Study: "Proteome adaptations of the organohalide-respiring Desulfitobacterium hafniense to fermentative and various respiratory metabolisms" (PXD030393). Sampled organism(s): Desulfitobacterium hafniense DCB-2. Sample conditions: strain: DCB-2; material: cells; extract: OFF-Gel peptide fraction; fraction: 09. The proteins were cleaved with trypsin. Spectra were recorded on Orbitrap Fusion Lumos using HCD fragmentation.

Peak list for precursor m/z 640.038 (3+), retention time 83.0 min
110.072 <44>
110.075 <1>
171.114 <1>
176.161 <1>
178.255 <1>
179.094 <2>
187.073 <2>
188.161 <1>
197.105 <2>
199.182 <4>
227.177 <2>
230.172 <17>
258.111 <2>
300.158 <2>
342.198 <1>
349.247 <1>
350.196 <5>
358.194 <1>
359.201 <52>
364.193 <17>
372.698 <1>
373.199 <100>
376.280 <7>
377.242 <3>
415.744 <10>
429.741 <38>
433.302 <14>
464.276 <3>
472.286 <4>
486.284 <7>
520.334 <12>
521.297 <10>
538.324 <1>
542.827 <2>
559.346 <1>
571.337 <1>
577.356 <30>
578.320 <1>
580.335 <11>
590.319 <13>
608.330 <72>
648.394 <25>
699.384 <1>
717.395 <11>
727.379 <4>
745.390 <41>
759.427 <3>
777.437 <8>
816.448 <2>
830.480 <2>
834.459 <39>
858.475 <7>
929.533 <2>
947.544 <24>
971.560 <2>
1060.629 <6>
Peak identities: 376.28 -> y1, 433.30 -> y2, 520.33 -> y3, 577.36 -> y4, 648.39 -> y5, 777.44 -> y6, 834.46 -> y7, 947.54 -> y8, 1060.63 -> y9, 377.24 -> b1, 464.28 -> b2, 521.30 -> b3, 608.33 -> b4, 745.39 -> b5, 373.20 -> b5++, 858.48 -> b6, 429.74 -> b6++, 971.56 -> b7, 486.28 -> b7++, 542.83 -> b8++, 571.34 -> b9++, 559.35 -> y4-H2O, 759.43 -> y6-H2O, 816.45 -> y7-H2O, 929.53 -> y8-H2O, 590.32 -> b4-H2O, 727.38 -> b5-H2O, 364.19 -> b5-H2O++, 349.25 -> a1, 580.34 -> a4, 717.40 -> a5, 830.48 -> a6, 171.11 -> int LG, 187.07 -> int GE, 199.18 -> int LI-CO, 227.18 -> int LI, 258.11 -> int GEA, 300.16 -> int LGE, 110.07 -> immonium H, 230.17 -> intact tag
First choice: [TMT6plex]-FSGSHLILGEAGSGK[TMT6plex] - near certain
PTMs: a TMT 6/10/11-plex tag on the N-terminus and a TMT 6/10/11-plex tag on K15
Calculated monoisotopic mass: 1917.0726 Da
Intensity explained: 87%
Protein's organism: Desulfitobacterium hafniense
Peptide ends: one end was not made by the enzyme
Stretches of unproven order: none